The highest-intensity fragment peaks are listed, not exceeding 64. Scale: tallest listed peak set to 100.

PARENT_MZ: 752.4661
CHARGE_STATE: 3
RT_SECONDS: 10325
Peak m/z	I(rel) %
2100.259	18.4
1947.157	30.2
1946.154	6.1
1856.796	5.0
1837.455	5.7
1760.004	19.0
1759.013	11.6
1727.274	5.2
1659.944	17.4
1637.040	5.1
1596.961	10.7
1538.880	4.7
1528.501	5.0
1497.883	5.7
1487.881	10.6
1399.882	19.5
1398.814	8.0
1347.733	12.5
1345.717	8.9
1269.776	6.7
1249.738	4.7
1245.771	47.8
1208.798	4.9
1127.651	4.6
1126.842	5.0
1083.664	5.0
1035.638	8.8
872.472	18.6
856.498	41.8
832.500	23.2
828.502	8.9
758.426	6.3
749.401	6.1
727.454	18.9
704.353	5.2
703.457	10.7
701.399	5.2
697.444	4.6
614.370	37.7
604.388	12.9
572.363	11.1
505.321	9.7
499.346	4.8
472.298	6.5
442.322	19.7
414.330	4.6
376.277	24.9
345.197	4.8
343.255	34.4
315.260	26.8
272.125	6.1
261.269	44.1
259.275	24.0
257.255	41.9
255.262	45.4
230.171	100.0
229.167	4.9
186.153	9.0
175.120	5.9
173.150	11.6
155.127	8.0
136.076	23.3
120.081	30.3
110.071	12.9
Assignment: [TMT6plex]-LVGDLEPLK[TMT6plex]DVIEK[TMT6plex], probability 95%
Elemental formula: C95[13C]12H182N19[15N]3O29
Precursor mass error: +0.4 ppm
Intensity explained: 39%
Bonds covered: 9 of 13
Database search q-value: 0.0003
Neutral mass: 2254.376 Da
Identified fragments: [(376.277, "y1"), (505.321, "y2"), (832.500, "y5"), (1399.882, "y8"), (343.255, "b1"), (442.322, "b2"), (499.346, "b3"), (614.370, "b4"), (727.454, "b5"), (856.498, "b6"), (315.260, "a1"), (414.330, "a2"), (828.502, "a6"), (272.125, "int VGD"), (572.363, "int K[TMT6plex]DV"), (697.444, "int EPLK[TMT6plex]"), (230.171, "whole tag")]

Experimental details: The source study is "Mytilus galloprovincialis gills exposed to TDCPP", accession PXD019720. Organism of origin: Mytilus galloprovincialis. Sample details: run type: fraction series; material: gills; mixed conditions: control, solvent control (acetone) and TDCPP 10 µg/L at 7 and 28 days; extract: high pH reversed-phase peptide fraction; fraction: fraction 5. Protease for the digest: trypsin. The measurements were made on LTQ Orbitrap Elite.